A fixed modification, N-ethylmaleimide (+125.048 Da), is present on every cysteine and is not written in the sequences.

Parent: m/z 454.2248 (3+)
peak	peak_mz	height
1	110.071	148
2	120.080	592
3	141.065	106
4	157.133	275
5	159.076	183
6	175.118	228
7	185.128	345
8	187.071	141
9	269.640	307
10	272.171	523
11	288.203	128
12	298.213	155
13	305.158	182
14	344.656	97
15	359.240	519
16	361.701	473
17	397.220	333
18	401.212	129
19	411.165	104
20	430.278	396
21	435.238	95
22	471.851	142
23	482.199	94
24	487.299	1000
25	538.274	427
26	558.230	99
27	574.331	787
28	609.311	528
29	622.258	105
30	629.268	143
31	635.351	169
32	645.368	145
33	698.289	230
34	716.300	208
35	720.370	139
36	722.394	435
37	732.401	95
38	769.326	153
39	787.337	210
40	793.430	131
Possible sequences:
* FGSHQ(deam)ASASGAALR, probability 95%
Modifications: deamidation on Q5
Formula: C57H89N19O20
Monoisotopic mass: 1359.6531 Da
Share of listed intensity explained: 57%
Cleavages seen: 9 of 13
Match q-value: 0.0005
Neutral mass: 1359.653 Da
Order not shown by the fragments: F1-Q5
Ions assigned:
immonium H 110.071
immonium F 120.080
internal AS-H2O 141.065
internal AL-CO 157.133
internal AS 159.076
y1 175.118
internal AL 185.128
y2 288.203
y3 359.240
internal GSHQ(deam) 411.165
y4 430.278
y5 487.299
b5 558.230
y6 574.331
b6 629.268
y7 645.368
b7-H2O 698.289
b7 716.300
y8 732.401
b8-H2O 769.326
b8 787.337

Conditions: The study's record names Yarrowia lipolytica and Rhodotorula toruloides. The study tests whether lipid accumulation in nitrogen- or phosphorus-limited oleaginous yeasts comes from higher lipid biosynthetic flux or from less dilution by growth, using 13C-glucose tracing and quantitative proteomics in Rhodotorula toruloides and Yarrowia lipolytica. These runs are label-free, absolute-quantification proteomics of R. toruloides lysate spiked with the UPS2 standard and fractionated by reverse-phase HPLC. Sample details: strain: IFO0880; material: cells; method: label-free data-dependent acquisition, Orbitrap Fusion Lumos. Proteolysis was carried out with trypsin. Fragmentation | HCD.